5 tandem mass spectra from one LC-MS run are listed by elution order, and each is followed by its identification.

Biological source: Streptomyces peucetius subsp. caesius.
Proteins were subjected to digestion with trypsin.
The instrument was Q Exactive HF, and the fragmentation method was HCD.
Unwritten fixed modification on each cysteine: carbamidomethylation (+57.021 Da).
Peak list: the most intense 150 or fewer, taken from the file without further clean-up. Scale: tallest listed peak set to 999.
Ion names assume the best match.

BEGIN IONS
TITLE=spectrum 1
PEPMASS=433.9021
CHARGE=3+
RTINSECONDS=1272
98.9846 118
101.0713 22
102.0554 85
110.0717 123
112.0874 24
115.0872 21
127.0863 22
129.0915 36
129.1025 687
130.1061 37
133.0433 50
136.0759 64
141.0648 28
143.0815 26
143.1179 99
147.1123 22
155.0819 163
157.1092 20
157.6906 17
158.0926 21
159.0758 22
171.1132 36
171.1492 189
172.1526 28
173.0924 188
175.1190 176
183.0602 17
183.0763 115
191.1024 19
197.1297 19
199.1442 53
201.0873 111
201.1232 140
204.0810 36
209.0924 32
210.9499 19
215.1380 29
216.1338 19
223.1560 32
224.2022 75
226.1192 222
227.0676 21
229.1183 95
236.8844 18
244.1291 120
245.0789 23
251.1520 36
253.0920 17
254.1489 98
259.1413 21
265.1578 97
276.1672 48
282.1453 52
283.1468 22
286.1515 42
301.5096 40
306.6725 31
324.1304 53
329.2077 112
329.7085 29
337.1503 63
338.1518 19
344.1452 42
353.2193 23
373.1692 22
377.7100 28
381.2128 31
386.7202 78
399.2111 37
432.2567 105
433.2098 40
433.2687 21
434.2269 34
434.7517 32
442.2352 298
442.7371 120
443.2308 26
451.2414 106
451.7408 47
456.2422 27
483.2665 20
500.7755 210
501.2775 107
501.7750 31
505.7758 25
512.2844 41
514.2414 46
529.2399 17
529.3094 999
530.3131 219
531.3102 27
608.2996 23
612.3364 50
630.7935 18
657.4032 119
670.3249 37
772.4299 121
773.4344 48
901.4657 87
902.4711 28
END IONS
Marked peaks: 102.0554 -> a1+ | 112.0874 -> imm(R-NH3) | 127.0863 -> PG-CO internal | 143.1179 -> AV-CO internal | 155.0819 -> PG internal | 157.1092 -> y1-H2O+ | 158.0926 -> y1-NH3+ | 171.1132 -> AV internal | 171.1492 -> VV-CO internal | 172.1526 -> VV-CO internal isotope | 173.0924 -> a2+ | 175.1190 -> y1+ | 183.0763 -> b2-H2O+ | 199.1442 -> VV internal | 201.0873 -> b2+ | 201.1232 -> VT internal | 216.1338 -> DK-CO internal | 227.0676 -> ED-H2O internal | 229.1183 -> VE internal | 244.1291 -> DK internal | 245.0789 -> ED internal | 254.1489 -> PGV internal | 259.1413 -> y2-NH3+ | 265.1578 -> y5++ | 276.1672 -> y2+ | 282.1453 -> b3-H2O+ | 283.1468 -> b3-H2O+ isotope | 329.2077 -> y6++ | 329.7085 -> y6++ isotope | 344.1452 -> VED internal | 373.1692 -> EDK internal | 377.7100 -> y7-H2O++ | 381.2128 -> b4-H2O+ | 386.7202 -> y7++ | 432.2567 -> y4+ | 442.2352 -> y8-H2O++ | 442.7371 -> y8-H2O++ isotope | 451.2414 -> y8++ | 451.7408 -> y8++ isotope | 500.7755 -> y9++ | 501.2775 -> y9++ isotope | 501.7750 -> y9++ 2nd isotope | 512.2844 -> y5-NH3+ | 529.3094 -> y5+ | 530.3131 -> y5+ isotope | 657.4032 -> y6+ | 772.4299 -> y7+ | 773.4344 -> y7+ isotope | 901.4657 -> y8+ | 902.4711 -> y8+ isotope
Ranked matches:
  EAVVEDKPGVTR - confident
Intensity explained: 66%; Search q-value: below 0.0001; From protein: GTPase Der (der, A0ABY6I2Y6); Protein's organism: Streptomyces peucetius; Observed mass: 1298.684 Da

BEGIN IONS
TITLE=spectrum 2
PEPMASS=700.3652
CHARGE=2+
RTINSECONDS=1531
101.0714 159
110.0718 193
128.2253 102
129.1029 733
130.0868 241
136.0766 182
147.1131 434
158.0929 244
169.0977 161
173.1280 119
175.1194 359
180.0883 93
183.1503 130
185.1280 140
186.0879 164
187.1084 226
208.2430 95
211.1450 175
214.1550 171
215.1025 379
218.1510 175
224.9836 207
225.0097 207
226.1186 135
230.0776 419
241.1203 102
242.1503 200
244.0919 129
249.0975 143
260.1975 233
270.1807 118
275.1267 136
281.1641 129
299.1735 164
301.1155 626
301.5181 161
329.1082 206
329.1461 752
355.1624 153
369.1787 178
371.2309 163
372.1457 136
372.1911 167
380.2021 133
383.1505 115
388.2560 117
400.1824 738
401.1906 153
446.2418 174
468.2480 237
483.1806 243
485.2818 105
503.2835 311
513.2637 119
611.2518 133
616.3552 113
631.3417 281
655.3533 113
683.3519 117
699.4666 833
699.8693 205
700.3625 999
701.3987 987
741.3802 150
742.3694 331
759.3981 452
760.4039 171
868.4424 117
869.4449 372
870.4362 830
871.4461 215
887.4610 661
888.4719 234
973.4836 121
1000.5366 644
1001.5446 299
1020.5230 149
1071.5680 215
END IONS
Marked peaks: 101.0714 -> imm(Q) | 129.1029 -> y1-H2O+ | 130.0868 -> y1-NH3+ | 147.1131 -> y1+ | 158.0929 -> NA-CO internal | 185.1280 -> AI internal | 186.0879 -> NA internal | 187.1084 -> a2+ | 214.1550 -> IQ-CO internal | 215.1025 -> b2+ | 230.0776 -> DN internal | 242.1503 -> IQ internal | 244.0919 -> QD internal | 260.1975 -> y2+ | 299.1735 -> NAI internal | 301.1155 -> DNA internal | 329.1461 -> b3+ | 371.2309 -> y3-NH3+ | 380.2021 -> y6++ | 383.1505 -> b4-NH3+ | 388.2560 -> y3+ | 400.1824 -> b4+ | 503.2835 -> y4+ | 513.2637 -> b5+ | 631.3417 -> y5+ | 700.3625 -> p++ | 741.3802 -> y6-H2O+ | 742.3694 -> y6-NH3+ | 759.3981 -> y6+ | 760.4039 -> y6+ isotope | 869.4449 -> y7-H2O+ | 870.4362 -> y7-NH3+ | 871.4461 -> y7-NH3+ isotope | 887.4610 -> y7+ | 888.4719 -> y7+ isotope | 1000.5366 -> y8+ | 1001.5446 -> y8+ isotope | 1071.5680 -> y9+
Ranked matches:
  VDNAIQQQDQLK - confident
Intensity explained: 63%; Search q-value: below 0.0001; From protein: non-specific serine/threonine protein kinase (OGH68_12155, A0ABY6I8I1); Protein's organism: Streptomyces peucetius; Observed mass: 1398.716 Da

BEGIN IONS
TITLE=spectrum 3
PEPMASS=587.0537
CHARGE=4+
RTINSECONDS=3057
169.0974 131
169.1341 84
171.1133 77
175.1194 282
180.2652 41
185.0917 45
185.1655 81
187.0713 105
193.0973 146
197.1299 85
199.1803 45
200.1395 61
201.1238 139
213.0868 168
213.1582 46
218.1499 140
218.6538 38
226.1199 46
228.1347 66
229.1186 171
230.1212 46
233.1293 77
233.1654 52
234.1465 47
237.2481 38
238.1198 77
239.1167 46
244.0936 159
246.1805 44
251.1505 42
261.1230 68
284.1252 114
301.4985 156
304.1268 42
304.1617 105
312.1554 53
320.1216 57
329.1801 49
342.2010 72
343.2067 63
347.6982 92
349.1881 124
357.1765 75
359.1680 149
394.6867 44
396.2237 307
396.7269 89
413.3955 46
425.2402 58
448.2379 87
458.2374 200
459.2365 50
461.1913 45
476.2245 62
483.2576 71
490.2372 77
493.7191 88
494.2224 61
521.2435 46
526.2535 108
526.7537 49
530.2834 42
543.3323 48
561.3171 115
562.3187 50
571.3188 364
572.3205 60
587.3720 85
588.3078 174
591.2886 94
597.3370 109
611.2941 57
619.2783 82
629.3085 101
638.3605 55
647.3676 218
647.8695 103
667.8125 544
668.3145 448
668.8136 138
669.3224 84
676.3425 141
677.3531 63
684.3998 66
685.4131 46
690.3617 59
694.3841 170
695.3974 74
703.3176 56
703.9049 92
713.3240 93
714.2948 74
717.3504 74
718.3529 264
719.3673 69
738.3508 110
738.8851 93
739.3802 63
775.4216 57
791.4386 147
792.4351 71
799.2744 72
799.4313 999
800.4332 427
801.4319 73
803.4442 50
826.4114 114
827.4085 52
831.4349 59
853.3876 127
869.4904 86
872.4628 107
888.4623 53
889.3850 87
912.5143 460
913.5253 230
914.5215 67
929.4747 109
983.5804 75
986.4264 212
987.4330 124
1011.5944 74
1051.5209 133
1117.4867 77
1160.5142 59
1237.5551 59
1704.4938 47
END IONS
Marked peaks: 200.1395 -> y2-H2O+ | 201.1238 -> y2-NH3+ | 218.1499 -> y2+ | 244.0936 -> ADG internal | 284.1252 -> PAD internal | 342.2010 -> LLD internal | 349.1881 -> y3+ | 359.1680 -> b3+ | 425.2402 -> DLVP internal | 458.2374 -> b4+ | 459.2365 -> b4+ isotope | 526.2535 -> y9++ | 526.7537 -> y9++ isotope | 571.3188 -> b5+ | 572.3205 -> b5+ isotope | 611.2941 -> PADGNR internal | 619.2783 -> y11++ | 667.8125 -> y12++ | 668.3145 -> y12++ isotope | 668.8136 -> y12++ 2nd isotope | 684.3998 -> b6+ | 717.3504 -> y13++ | 799.4313 -> b7+ | 800.4332 -> b7+ isotope | 801.4319 -> b7+ 2nd isotope | 912.5143 -> b8+ | 913.5253 -> b8+ isotope | 914.5215 -> b8+ 2nd isotope | 1011.5944 -> b9+ | 1051.5209 -> y19++ | 1237.5551 -> y11+
Ranked matches:
  RSDVLLDLVPADGNRPYDMAK - confident
Intensity explained: 41%; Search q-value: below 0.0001; From protein: Acyl-CoA carboxylase subunit beta (OGH68_26200, A0ABY6IC74); Protein's organism: Streptomyces peucetius; Observed mass: 2344.186 Da

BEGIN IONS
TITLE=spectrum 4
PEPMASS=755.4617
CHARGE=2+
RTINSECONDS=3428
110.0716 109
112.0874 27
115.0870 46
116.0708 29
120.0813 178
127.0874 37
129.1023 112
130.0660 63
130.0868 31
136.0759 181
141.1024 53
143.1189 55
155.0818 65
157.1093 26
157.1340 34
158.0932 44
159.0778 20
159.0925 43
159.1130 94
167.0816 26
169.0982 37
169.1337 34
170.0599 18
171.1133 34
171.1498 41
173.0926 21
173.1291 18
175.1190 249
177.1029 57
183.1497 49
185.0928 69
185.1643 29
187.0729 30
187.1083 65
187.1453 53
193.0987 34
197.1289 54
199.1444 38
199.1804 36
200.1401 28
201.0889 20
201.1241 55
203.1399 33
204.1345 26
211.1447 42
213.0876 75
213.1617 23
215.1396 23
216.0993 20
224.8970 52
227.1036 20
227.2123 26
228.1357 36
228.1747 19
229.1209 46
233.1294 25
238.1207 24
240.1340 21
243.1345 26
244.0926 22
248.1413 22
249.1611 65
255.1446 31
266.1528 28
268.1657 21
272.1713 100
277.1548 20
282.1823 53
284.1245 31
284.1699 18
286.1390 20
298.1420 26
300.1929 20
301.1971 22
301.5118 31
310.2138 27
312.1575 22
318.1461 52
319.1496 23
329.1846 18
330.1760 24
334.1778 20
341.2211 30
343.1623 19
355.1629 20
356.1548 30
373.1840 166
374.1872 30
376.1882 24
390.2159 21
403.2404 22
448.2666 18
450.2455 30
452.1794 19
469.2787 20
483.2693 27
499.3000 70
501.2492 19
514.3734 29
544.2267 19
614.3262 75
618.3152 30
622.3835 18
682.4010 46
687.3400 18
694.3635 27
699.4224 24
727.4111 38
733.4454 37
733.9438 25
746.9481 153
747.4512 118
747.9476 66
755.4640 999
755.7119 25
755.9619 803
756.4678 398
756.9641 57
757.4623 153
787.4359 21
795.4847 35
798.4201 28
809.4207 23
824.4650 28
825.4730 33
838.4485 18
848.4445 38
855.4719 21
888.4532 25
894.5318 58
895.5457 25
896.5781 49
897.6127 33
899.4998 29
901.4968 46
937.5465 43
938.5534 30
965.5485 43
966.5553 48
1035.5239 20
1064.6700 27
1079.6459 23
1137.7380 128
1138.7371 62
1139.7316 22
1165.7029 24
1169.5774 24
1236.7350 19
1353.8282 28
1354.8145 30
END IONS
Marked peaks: 112.0874 -> imm(R-NH3) | 157.1093 -> y1-H2O+ | 158.0932 -> y1-NH3+ | 175.1190 -> y1+ | 330.1760 -> y3-NH3+ | 356.1548 -> b3-NH3+ | 373.1840 -> b3+ | 374.1872 -> b3+ isotope | 469.2787 -> b8++ | 614.3262 -> b5+ | 746.9481 -> p-NH3++ | 747.4512 -> p-NH3++ isotope | 747.9476 -> p-NH3++ 2nd isotope | 755.4640 -> p++ | 755.9619 -> p++ isotope | 756.4678 -> p++ 2nd isotope | 756.9641 -> p++ 3rd isotope | 824.4650 -> b7+ | 937.5465 -> b8+ | 938.5534 -> b8+ isotope | 1137.7380 -> y10+ | 1138.7371 -> y10+ isotope | 1139.7316 -> y10+ 2nd isotope
Ranked matches:
  RTDQLPIILLTAR - confident
Intensity explained: 43%; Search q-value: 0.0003; From protein: Two-component system response regulator AfsQ1 (afsQ1, A0ABY6IHY3); Protein's organism: Streptomyces peucetius; Observed mass: 1508.909 Da

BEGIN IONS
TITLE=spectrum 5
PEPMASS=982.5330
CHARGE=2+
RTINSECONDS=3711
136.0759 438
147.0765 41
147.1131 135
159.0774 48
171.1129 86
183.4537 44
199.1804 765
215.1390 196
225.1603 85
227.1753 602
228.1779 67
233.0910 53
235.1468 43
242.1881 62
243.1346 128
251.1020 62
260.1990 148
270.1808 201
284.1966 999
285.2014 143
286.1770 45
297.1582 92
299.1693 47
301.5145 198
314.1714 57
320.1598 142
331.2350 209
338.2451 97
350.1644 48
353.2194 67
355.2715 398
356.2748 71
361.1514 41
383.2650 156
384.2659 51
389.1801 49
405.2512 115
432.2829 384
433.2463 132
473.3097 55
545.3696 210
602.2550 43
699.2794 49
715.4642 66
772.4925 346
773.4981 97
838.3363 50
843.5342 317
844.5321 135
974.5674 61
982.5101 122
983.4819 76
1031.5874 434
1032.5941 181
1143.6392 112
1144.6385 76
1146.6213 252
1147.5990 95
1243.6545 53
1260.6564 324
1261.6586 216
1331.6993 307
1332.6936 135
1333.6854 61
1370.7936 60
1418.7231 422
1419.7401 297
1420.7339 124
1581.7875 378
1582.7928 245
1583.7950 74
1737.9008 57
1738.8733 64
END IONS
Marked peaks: 136.0759 -> imm(Y) | 147.1131 -> y1+ | 159.0774 -> SA internal | 171.1129 -> IG internal | 199.1804 -> a2+ | 215.1390 -> IT internal | 227.1753 -> b2+ | 228.1779 -> b2+ isotope | 233.0910 -> YS-H2O internal | 242.1881 -> y2-H2O+ | 251.1020 -> YS internal | 260.1990 -> y2+ | 270.1808 -> IGV internal | 284.1966 -> b3+ | 285.2014 -> b3+ isotope | 286.1770 -> ITA internal | 299.1693 -> AGGI internal | 320.1598 -> GVY internal | 331.2350 -> y3+ | 355.2715 -> a4+ | 356.2748 -> a4+ isotope | 383.2650 -> b4+ | 384.2659 -> b4+ isotope | 432.2829 -> y4+ | 433.2463 -> IGVY internal | 545.3696 -> y5+ | 715.4642 -> y7+ | 772.4925 -> y8+ | 773.4981 -> y8+ isotope | 843.5342 -> y9+ | 844.5321 -> y9+ isotope | 974.5674 -> y10+ | 1031.5874 -> y11+ | 1032.5941 -> y11+ isotope | 1146.6213 -> y12+ | 1243.6545 -> y13-NH3+ | 1260.6564 -> y13+ | 1261.6586 -> y13+ isotope | 1331.6993 -> y14+ | 1332.6936 -> y14+ isotope | 1333.6854 -> y14+ 2nd isotope | 1418.7231 -> y15+ | 1581.7875 -> y16+ | 1582.7928 -> y16+ isotope | 1583.7950 -> y16+ 2nd isotope | 1737.9008 -> y18+
Ranked matches:
  IIGVYSANDGMAGGIITALK - confident
Intensity explained: 81%; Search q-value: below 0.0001; From protein: Substrate-binding domain-containing protein (OGH68_29060, A0ABY6IDM4); Protein's organism: Streptomyces peucetius; Observed mass: 1963.051 Da